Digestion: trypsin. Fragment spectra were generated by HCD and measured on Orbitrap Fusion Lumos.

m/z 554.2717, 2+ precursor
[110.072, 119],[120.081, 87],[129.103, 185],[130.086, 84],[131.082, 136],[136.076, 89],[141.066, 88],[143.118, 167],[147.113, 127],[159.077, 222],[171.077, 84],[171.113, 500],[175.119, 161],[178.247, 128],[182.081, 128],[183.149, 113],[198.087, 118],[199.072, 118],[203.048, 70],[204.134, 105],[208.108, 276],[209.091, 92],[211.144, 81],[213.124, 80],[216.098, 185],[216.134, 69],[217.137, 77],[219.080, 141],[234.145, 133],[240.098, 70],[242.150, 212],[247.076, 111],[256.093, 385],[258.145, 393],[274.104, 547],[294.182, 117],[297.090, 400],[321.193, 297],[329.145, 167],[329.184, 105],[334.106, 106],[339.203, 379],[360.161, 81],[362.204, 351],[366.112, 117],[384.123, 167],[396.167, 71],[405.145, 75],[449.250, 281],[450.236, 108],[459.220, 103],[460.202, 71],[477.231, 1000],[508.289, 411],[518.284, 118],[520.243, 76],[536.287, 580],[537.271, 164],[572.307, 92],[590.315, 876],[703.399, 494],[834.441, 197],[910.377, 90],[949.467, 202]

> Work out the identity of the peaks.
* 129.103 = y1-H2O
* 130.086 = y1-NH3
* 131.082 = a2
* 141.066 = b2-H2O
* 147.113 = y1
* 159.077 = b2
* 198.087 = int(GAS-H2O)
* 216.098 = int(GAS)
* 216.134 = y2-H2O
* 219.080 = int(DM-CO)
* 234.145 = y2
* 247.076 = int(DM)
* 256.093 = b3-H2O
* 274.104 = b3
* 334.106 = int(SDM)
* 360.161 = int(DML)
* 362.204 = y4
* 405.145 = b4
* 459.220 = y5-H2O
* 460.202 = y5-NH3
* 477.231 = y5
* 572.307 = y6-H2O
* 590.315 = y6
* 703.399 = y7
* 834.441 = y8
* 949.467 = y9

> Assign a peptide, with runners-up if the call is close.
#1 ASDMLIDGASK (confidence 0.99)

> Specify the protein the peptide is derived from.
Copper amine oxidase-like protein (Moth_2343, Q2RG10), residues 496 to 506.

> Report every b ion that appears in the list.
b2, b3 and b4.

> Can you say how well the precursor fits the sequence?
The calculated m/z is 554.2712, so the error is +1.0 ppm.

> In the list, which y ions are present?
y1, y2, y4, y5, y6, y7, y8 and y9.